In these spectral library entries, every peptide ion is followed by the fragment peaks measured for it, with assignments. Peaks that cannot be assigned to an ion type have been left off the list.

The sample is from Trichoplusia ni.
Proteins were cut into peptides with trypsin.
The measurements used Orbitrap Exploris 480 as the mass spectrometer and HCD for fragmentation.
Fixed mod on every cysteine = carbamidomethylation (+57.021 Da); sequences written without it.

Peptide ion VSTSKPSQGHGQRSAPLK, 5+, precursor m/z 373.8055
129.102;100 [y1-18]
130.086;34 [y1-17]
147.113;73 [y1]
157.097;4 [internal PS-28]
159.113;8 [a2]
161.092;18 [internal ST-28]
171.076;4 [internal ST-18]
185.092;2 [internal PS]
187.108;4 [b2]
189.087;9 [internal ST]
198.124;6 [internal SK-18]
216.134;15 [internal SK]
260.196;9 [y2]
331.858;3 [y9^3]
357.250;7 [y3]
428.752;6 [y8^2]
454.912;21 [y13^3]
497.282;4 [y9^2]
497.611;4 [y14^3]
525.793;10 [y10^2]
526.622;4 [y15^3]
560.303;5 [y16^3]
580.817;2 [y11-18^2]
581.313;5 [y11-17^2]
589.825;5 [y11^2]
633.339;14 [y12^2]
672.860;7 [y13-18^2]
673.356;10 [y13-17^2]
681.865;52 [y13^2]
856.497;6 [y8]
Chance of being right: 99%

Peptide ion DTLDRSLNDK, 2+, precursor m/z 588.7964
129.102;89 [y1-18]
130.086;60 [y1-17]
147.113;100 [y1]
189.087;70 [a2]
199.071;10 [b2-18]
217.082;46 [b2]
244.129;10 [y2-18]
245.113;6 [y2-17]
262.139;65 [y2]
312.155;13 [b3-18]
359.156;13 [y3-17]
366.703;22 [y6^2]
376.182;30 [y3]
480.759;26 [y8^2]
522.771;11 [y9-17^2]
531.283;77 [y9^2]
576.300;11 [y5]
579.788;39 [precursor-18^2]
580.282;48 [precursor-17^2]
601.293;17 [b5]
688.327;19 [b6]
715.372;9 [y6-17]
732.400;18 [y6]
773.415;32 [a7]
801.410;50 [b7]
829.416;7 [y7-18]
830.401;33 [y7-17]
847.427;41 [y7]
887.459;12 [a8]
898.425;7 [b8-17]
915.453;79 [b8]
942.498;8 [y8-18]
943.485;24 [y8-17]
960.510;44 [y8]
1012.470;6 [b9-18]
1013.450;11 [b9-17]
1030.479;98 [b9]
Chance of being right: 99%